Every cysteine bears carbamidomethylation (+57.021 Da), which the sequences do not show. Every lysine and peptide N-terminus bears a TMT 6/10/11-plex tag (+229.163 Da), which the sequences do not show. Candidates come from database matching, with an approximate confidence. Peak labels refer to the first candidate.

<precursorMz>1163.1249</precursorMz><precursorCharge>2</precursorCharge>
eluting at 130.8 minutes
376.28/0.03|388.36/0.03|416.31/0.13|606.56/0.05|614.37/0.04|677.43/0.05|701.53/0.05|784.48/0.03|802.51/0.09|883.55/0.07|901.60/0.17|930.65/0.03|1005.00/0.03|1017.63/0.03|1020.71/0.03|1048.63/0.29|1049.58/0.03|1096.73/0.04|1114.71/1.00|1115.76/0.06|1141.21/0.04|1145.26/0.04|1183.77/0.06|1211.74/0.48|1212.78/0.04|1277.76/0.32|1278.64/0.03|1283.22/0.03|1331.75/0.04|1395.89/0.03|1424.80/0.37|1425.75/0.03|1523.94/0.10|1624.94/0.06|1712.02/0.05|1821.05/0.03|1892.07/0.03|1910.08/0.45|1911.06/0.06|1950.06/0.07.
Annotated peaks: y1 = 376.28 | a2 = 388.36 | b2 = 416.31 | y3 = 606.56 | b4 = 614.37 | y4 = 677.43 | b5 = 701.53 | b6-H2O = 784.48 | b6 = 802.51 | b7-H2O = 883.55 | b7 = 901.60 | y7 = 930.65 | y17^2+ = 1005.00 | y8 = 1017.63 | a8 = 1020.71 | b8 = 1048.63 | b8 iso1 = 1049.58 | y9-H2O = 1096.73 | y9 = 1114.71 | y9 iso1 = 1115.76 | a9 = 1183.77 | b9 = 1211.74 | b9 iso1 = 1212.78 | y10 = 1277.76 | y10 iso1 = 1278.64 | b11 = 1395.89 | y11 = 1424.80 | y11 iso1 = 1425.75 | y12 = 1523.94 | y13 = 1624.94 | y14 = 1712.02 | b16 = 1821.05 | y16-H2O = 1892.07 | y16 = 1910.08 | y16 iso1 = 1911.06 | b17 = 1950.06
Peptide candidates:
  SVPTSTVFYPSD(-18.01)GVATEK	highly likely
Mods: dehydration on D12
Theoretical neutral mass: 2324.2306 Da
Share of listed intensity explained: 97%
Backbone bonds with an ion: 14 of 17
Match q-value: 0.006
Protein: Transketolase (TKT, P29401)
Position in protein: 439-456
Taxon: Homo sapiens
Precursor neutral mass: 2324.235 Da

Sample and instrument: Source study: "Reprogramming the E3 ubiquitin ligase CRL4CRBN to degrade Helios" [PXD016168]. The sample under study is from Homo sapiens. The sample: run type: fraction series; strain: Jurkat; material: cells; health: T-cell acute lymphoblastic leukemia cell line; time: 4 hours; tmt channels: vehicle (DMSO) x3, ALV1 1 µM, ALV2 1 µM; fraction: 12. The digestion used trypsin. Tandem mass spectra were obtained on Orbitrap Fusion Lumos by means of CID fragmentation. Fragment masses are of low resolution, good to about 0.5 m/z.